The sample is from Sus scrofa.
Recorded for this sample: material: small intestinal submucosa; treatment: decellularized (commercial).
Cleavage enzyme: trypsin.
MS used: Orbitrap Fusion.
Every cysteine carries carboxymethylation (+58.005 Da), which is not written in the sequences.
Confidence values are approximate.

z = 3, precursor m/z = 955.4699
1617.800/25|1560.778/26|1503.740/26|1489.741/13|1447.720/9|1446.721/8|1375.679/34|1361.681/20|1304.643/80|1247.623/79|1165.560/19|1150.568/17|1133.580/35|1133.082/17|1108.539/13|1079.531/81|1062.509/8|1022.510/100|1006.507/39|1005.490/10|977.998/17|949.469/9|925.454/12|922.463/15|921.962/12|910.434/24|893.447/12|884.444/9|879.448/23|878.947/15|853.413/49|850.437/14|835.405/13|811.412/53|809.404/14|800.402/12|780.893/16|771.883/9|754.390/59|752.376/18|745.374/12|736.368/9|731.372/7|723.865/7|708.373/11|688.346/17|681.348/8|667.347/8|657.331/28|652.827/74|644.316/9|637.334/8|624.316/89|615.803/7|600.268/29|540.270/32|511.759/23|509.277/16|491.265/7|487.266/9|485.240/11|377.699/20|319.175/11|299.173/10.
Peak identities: nothing assigned
Match: no confident match